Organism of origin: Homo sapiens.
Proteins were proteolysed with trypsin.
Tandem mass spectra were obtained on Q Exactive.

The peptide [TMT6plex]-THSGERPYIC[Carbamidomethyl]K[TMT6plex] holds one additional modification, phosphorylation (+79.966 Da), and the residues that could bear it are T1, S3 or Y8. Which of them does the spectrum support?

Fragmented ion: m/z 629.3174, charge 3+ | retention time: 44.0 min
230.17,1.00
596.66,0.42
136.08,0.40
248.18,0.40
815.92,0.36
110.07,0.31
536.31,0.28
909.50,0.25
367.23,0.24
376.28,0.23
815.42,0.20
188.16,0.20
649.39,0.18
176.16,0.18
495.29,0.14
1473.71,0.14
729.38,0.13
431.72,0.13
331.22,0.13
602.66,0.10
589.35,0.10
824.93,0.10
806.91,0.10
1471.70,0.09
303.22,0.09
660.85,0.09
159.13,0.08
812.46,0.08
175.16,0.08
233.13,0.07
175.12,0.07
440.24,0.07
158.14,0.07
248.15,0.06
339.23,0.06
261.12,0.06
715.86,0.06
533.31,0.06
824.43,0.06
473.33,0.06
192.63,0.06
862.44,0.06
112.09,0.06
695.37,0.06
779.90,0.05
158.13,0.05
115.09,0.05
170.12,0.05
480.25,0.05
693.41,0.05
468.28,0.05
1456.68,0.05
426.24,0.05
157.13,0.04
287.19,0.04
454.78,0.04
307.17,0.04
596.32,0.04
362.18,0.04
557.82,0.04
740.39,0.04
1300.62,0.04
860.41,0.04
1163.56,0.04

S3 accounts for b1 at 331.22 and b2 at 468.28, which T1 cannot do. A fit to y6++ at 533.31, y4 at 812.46 and y5 at 909.50 is obtained with S3 and not with Y8. Answer: S3 ([TMT6plex]-THS[Phospho]GERPYIC[Carbamidomethyl]K[TMT6plex]).

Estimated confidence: 99%
Ion assignments: 376.28 y1 | 536.31 y2 | 649.39 y3 | 812.46 y4 | 909.50 y5 | 533.31 y6++ | 331.22 b1 | 468.28 b2 | 660.85 y9-H3PO4++ | 729.38 y10-H3PO4++ | 362.18 b5-H3PO4++ | 440.24 b6-H3PO4++ | 303.22 a1 | 596.66 precursor-H3PO4+++ | 110.07 Imm-H | 112.09 Imm-R-NH3 | 136.08 Imm-Y | 230.17 cleaved tag